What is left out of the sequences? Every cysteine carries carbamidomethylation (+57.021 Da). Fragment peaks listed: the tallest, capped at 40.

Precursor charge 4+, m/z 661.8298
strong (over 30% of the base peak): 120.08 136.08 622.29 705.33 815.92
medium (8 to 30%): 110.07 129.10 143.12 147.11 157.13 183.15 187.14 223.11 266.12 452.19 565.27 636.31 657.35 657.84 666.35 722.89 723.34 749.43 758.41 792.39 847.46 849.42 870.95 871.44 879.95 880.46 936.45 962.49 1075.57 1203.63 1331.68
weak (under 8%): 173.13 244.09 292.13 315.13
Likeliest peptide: HQADIASYQDAIQQLDSELRNTK - 99%
Mods: none
Formula: C111H178N34O41
Error: +0.5 ppm
Species: Mus musculus
Neutral mass: 2643.290 Da
What each peak is: [(110.07, "H immonium"), (129.10, "y1-H2O"), (136.08, "Y immonium"), (147.11, "y1"), (244.09, "internal QD"), (266.12, "b2"), (292.13, "internal YQ"), (315.13, "internal QAD"), (452.19, "b4"), (565.27, "b5"), (636.31, "b6"), (657.35, "y11-H2O 2+"), (657.84, "y11-NH3 2+"), (666.35, "y11 2+"), (705.33, "b7-H2O"), (722.89, "y12 2+"), (723.34, "b7"), (758.41, "y13 2+"), (815.92, "y14 2+"), (847.46, "y7"), (870.95, "y15-H2O 2+"), (871.44, "y15-NH3 2+"), (879.95, "y15 2+"), (880.46, "y15 2+ isotope"), (962.49, "y8"), (1075.57, "y9"), (1203.63, "y10"), (1331.68, "y11")]

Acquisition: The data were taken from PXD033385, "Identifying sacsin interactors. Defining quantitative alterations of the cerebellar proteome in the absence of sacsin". Organisms in this study: Homo sapiens and Mus musculus. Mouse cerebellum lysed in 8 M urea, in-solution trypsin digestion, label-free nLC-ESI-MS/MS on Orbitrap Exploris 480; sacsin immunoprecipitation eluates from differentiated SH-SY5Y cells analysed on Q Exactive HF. Conditions of this sample: strain: C57BL/6; material: cerebellum; genotype: Sacs knockout; extract: whole tissue lysate (8 M urea); method: Orbitrap Exploris 480. The digesting enzyme was trypsin. The peptide ions were fragmented by HCD.